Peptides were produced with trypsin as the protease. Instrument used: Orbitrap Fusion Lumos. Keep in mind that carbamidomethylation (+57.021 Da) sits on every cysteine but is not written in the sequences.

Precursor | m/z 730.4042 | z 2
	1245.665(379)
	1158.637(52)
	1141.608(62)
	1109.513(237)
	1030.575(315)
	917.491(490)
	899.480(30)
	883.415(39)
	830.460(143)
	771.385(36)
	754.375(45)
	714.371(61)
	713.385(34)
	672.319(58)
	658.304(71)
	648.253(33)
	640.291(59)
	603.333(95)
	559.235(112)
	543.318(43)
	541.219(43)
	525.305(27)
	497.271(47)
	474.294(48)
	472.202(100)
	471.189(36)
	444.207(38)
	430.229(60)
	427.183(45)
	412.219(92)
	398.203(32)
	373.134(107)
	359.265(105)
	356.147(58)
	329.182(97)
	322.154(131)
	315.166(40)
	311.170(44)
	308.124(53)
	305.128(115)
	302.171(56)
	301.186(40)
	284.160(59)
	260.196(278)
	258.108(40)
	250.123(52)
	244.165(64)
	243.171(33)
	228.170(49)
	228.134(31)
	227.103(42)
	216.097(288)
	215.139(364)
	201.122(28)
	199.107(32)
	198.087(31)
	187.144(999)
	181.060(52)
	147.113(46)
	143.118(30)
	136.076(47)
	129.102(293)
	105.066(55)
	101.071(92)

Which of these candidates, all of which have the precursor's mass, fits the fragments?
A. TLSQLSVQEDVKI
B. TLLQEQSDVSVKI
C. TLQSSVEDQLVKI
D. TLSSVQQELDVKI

A

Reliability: confident
What each peak is: 101.071 imm Q, 187.144 a(2), 198.087 SQ-H2O internal, 201.122 LS internal, 215.139 b(2), 216.097 SQ internal, 228.134 VQ internal, 228.170 VK internal, 243.171 y(2)-NH3, 258.108 QE internal, 260.196 y(2), 284.160 b(3)-H2O, 302.171 b(3), 311.170 LSQ-H2O internal, 315.166 SVQ internal, 329.182 LSQ internal, 359.265 y(3), 373.134 QED internal, 412.219 b(4)-H2O, 430.229 b(4), 444.207 SVQE internal, 472.202 VQED internal, 474.294 y(4), 525.305 b(5)-H2O, 543.318 b(5), 603.333 y(5), 713.385 y(6)-H2O, 714.371 y(6)-NH3, 830.460 y(7), 899.480 y(8)-H2O, 917.491 y(8), 1030.575 y(9), 1141.608 y(10)-NH3, 1158.637 y(10), 1245.665 y(11)